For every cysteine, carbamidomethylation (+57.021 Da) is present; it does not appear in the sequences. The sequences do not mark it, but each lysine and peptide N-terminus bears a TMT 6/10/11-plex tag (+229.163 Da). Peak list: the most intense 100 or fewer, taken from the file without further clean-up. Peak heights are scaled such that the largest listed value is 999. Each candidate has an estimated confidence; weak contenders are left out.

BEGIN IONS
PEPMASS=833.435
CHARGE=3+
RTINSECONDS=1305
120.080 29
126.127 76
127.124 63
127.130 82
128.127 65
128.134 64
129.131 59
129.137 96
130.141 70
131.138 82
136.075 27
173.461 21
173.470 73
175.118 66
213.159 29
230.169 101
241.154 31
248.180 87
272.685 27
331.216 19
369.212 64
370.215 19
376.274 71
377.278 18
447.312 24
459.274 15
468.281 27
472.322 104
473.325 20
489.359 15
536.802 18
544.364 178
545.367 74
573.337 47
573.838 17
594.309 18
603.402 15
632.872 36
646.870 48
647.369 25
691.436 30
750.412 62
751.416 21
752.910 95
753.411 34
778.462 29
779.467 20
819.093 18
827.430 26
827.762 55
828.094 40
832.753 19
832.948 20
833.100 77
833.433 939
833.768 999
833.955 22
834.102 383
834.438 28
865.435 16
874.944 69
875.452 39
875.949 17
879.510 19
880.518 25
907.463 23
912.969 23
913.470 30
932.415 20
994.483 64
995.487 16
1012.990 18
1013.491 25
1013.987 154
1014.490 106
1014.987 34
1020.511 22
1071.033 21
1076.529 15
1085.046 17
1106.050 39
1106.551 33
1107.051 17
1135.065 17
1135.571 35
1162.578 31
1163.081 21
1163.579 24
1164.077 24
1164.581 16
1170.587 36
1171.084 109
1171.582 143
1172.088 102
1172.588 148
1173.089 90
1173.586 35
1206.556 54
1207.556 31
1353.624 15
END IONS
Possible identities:
* TQSQGGKFPDEDYDLALR, 0.99
Calculated mass: 2497.2855 Da
Explained intensity: 70%
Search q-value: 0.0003
From protein: Pentafunctional AROM polypeptide (CTHT_0008860, G0S061)
Location: 1121-1138
Observed mass: 2497.283 Da
Residues whose order the peaks leave open: S3-Q4, G5-K7, P9-D10, Y13-D14, L15-A16
What each peak is:
120.080  Imm-F
126.127  reporter ion
127.124  reporter ion
127.130  reporter ion
128.127  reporter ion
128.134  reporter ion
129.131  reporter ion
129.137  reporter ion
130.141  reporter ion
131.138  reporter ion
136.075  Imm-Y
175.118  y(1)
230.169  cleaved tag
331.216  b(1)
459.274  b(2)
472.322  y(4)
473.325  y(4) iso1
573.337  b(7)++
573.838  b(7)++ iso1
646.870  b(8)++
647.369  b(8)++ iso1
750.412  y(6)
751.416  y(6) iso1
752.910  b(10)++
753.411  b(10)++ iso1
827.430  precursor-H2O+++
827.762  precursor-NH3+++
828.094  precursor-NH3+++ iso1
833.433  precursor+++
833.768  precursor+++ iso1
834.102  precursor+++ iso2
834.438  precursor+++ iso3
865.435  y(7)
874.944  b(12)++
875.452  b(12)++ iso1
875.949  b(12)++ iso2
912.969  y(14)++
913.470  y(14)++ iso1
994.483  y(8)
995.487  y(8) iso1
1013.987  b(14)++
1014.490  b(14)++ iso1
1014.987  b(14)++ iso2
1020.511  y(16)++
1106.050  b(16)++
1106.551  b(16)++ iso1
1107.051  b(16)++ iso2
1162.578  b(17)++
1163.081  b(17)++ iso1
1163.579  b(17)++ iso2
1164.077  b(17)++ iso3
1206.556  y(10)
1207.556  y(10) iso1
1353.624  y(11)

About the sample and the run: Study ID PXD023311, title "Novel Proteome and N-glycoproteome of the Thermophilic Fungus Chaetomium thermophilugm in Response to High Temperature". This one is from Thermochaetoides thermophila. The sample: strain: CGMCC 3.17990; material: mycelium; medium: CCM medium; time: 3 days growth; temperature: 30, 50 and 55 °C mixed in one TMT set; fraction: 11. For digestion, trypsin was used. Setup: Q Exactive Plus, HCD.